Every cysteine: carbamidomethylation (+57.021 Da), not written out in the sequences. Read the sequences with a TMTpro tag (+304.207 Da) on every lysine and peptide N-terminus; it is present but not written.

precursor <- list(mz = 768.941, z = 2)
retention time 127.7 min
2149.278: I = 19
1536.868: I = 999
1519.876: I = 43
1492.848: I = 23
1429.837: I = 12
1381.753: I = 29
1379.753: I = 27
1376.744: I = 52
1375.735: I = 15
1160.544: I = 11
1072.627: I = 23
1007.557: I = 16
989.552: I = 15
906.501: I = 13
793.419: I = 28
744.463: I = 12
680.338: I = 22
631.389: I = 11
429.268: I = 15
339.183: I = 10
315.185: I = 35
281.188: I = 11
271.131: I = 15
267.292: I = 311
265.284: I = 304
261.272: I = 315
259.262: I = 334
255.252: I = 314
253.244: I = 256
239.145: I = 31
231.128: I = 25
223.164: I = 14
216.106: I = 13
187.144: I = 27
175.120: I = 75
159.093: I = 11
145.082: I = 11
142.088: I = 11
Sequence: CNTLITLIER 90%
Mods: only the fixed ones; Elemental formula: C60[13C]7H118N16[15N]2O20S; Theoretical neutral mass: 1535.8666 Da; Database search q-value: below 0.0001; Residues whose order the peaks leave open: N2-T3, L7-E9
Annotation:
1536.868: parent
175.120: y1
793.419: b4
1072.627: y9
680.338: b3
1007.557: b6
989.552: b6-18
429.268: y7^2+
906.501: b5
744.463: y6
631.389: y5

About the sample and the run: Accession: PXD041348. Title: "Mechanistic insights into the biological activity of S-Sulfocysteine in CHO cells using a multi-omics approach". Material from Cricetulus griseus was analysed. Experimental condition: run type: fraction series; strain: CHO-K1 GS; material: cells; extract: tryptic peptides, high pH reversed-phase fraction; fraction: fraction 3. Protein digestion was performed with trypsin. Acquired on timsTOF Pro.